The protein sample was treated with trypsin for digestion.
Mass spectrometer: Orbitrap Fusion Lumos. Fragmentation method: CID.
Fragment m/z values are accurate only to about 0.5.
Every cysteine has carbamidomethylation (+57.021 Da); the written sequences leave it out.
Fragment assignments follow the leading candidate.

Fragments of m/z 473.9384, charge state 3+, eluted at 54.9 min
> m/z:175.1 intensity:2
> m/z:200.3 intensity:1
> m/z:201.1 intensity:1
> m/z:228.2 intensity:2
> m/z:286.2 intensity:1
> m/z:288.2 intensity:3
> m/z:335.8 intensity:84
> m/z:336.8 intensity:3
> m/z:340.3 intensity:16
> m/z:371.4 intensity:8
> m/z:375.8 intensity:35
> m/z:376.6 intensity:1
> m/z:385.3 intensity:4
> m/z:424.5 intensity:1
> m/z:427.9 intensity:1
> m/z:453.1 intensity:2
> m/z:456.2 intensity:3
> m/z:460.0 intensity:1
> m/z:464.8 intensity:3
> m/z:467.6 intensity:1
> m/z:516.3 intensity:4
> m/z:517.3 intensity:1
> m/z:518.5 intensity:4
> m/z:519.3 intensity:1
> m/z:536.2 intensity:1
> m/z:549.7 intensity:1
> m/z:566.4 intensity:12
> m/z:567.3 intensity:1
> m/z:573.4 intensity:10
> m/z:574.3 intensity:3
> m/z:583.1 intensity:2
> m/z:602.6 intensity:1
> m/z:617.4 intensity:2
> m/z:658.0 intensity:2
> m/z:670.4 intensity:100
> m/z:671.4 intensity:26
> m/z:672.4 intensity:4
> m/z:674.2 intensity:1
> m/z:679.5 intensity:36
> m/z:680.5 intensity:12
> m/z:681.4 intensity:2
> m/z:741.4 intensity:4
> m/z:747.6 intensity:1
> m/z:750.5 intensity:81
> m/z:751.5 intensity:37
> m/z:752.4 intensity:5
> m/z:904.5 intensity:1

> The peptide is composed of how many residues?
13 residues long.

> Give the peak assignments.
288.2 y2 +IR, 385.3 y3 +P, 516.3 y4 +M, 573.4 y5 +G, 670.4 y6 +P, 335.8 y6++, 741.4 y7 +A, 371.4 y7++, 566.4 b5, 679.5 b6 +L, 340.3 b6++, 750.5 b7 +A, 375.8 b7++, 904.5 b9 +PG, 518.5 b10++ +M, 517.3 y4 13C, 567.3 b5 13C, 574.3 y5 13C, 671.4 y6 13C, 680.5 b6 13C, 751.5 b7 13C

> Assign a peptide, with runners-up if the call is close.
HLMAILAPGMPIR
Probability: 0.99

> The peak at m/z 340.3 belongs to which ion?
That peak, m/z 340.3, is b6++: the first 6 residues (HLMAIL), charge 2+.